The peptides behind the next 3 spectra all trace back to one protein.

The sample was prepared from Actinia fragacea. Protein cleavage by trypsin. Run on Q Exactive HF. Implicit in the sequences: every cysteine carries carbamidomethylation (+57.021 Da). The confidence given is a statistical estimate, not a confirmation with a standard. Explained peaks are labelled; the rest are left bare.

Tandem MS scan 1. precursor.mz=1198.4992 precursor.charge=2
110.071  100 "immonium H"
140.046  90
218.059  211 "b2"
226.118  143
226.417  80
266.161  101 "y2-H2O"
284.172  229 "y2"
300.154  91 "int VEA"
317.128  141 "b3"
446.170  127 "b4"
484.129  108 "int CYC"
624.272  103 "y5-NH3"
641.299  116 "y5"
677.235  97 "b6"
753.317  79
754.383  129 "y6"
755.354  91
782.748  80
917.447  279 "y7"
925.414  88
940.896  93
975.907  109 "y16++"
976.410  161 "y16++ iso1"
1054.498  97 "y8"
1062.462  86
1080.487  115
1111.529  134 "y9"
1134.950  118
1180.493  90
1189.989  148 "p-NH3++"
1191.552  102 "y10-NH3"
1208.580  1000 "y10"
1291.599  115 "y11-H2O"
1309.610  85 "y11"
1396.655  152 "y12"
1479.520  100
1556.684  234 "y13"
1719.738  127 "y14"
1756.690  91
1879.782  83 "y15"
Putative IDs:
#1 GCVEACYCSTPGHYLNNEHK [near certain]

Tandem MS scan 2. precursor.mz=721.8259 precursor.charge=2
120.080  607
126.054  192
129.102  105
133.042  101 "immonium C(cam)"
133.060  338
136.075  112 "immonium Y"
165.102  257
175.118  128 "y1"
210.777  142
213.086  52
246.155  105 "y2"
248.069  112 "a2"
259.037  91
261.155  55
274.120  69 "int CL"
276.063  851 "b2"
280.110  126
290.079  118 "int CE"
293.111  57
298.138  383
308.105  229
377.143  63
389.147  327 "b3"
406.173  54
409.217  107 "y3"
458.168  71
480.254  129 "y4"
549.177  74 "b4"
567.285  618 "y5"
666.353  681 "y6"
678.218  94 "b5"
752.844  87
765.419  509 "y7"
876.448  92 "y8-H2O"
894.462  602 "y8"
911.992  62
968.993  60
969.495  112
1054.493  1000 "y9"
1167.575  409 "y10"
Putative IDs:
#1 DCLCEVVSAYAR [near certain]

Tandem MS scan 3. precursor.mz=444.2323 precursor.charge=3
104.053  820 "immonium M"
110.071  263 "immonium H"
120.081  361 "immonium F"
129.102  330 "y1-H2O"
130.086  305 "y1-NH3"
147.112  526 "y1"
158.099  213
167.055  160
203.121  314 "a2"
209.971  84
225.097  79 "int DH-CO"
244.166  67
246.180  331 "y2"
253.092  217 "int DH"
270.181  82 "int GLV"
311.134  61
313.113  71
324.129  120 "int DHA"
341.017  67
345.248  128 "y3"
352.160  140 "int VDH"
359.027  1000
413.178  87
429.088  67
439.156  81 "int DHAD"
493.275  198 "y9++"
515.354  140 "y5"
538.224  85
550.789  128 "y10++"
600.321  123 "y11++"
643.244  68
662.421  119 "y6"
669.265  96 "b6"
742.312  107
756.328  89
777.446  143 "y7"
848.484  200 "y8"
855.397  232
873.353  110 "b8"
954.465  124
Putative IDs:
#1 MVDHADFGLVVK [near certain]

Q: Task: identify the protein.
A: Mucin-5AC-like (LOC116293413, A0A6P8HLS4, Actinia tenebrosa).